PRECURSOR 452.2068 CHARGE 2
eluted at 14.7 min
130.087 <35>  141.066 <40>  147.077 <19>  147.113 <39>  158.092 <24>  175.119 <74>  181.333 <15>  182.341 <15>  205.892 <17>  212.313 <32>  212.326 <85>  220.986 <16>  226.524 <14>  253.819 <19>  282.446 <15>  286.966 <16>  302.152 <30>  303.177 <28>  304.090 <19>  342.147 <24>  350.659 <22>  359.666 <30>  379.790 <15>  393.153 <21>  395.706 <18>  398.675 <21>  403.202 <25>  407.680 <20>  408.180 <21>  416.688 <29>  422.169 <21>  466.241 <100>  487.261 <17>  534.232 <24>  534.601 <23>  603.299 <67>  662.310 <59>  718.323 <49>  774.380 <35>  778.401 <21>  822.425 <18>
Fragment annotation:
y1 +R	175.119
y2 +Q	303.177
y3 +Y	466.241
y4 +H	603.299
y4++	302.152
y5 +D	718.323
y5++	359.666
y6++ +N	416.688
y5-H2O++	350.659
y6-H2O++	407.680
y6-NH3++	408.180
a2	158.092
Suggested sequence: ANDHYQR (99%)
Modifications: none | Molecular formula: C37H54N14O13 | Calculated mass: 902.3995 Da | Precursor mass error: -0.5 ppm | Bonds covered: 6 of 6 | From protein: Peroxisome proliferator-activated receptor gamma coactivator-related protein 1 (Pprc1, Q6NZN1)

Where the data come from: The sample derives from Mus musculus. Recorded for this sample: strain: AML12; material: hepatocyte cell line cells; genotype: doxycycline-inducible Uhrf2-BioID; treatment: doxycycline + MG-132; dose: doxycycline 10 ug/ml, MG-132 5 uM; medium: DMEM, 10% FBS, 1% penicillin/streptomycin, 50 uM biotin; extract: streptavidin pull-down of biotinylated proteins. The digestion used trypsin. Recorded on Q Exactive HF.